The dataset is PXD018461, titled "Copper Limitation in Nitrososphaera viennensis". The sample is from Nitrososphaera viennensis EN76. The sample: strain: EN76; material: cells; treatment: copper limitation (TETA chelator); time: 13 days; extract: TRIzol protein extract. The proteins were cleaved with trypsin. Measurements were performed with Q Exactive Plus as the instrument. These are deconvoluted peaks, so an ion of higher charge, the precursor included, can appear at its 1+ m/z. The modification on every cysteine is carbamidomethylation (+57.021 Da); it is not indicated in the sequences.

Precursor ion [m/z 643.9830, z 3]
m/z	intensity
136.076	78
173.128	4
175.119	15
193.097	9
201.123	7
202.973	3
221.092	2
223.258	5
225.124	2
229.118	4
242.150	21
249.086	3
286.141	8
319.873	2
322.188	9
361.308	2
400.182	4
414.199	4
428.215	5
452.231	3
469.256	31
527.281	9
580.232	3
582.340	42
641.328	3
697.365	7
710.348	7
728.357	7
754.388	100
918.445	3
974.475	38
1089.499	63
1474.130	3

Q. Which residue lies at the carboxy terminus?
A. R (arginine).

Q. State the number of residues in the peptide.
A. Its length is 17 residues.

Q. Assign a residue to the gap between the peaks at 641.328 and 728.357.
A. Observed difference: 87.029. Matching residue: serine (S). Residue mass: 87.032.

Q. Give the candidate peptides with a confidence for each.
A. IQEGVNSLDGYGDIFFR (99%)

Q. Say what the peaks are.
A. 136.08 [imm Y] | 173.13 [int. SL-CO] | 175.12 [y1] | 193.10 [int. GY-CO] | 201.12 [int. SL] | 221.09 [int. GY] | 225.12 [b2-NH3] | 229.12 [int. LD] | 242.15 [b2] | 286.14 [int. EGV] | 322.19 [y2] | 400.18 [int. EGVN] | 414.20 [int. QEGV] | 428.22 [b4] | 452.23 [y3-NH3] | 469.26 [y3] | 527.28 [b5] | 582.34 [y4] | 641.33 [b6] | 697.37 [y5] | 710.35 [b7-H2O] | 728.36 [b7] | 754.39 [y6] | 974.48 [y8] | 1089.50 [y9]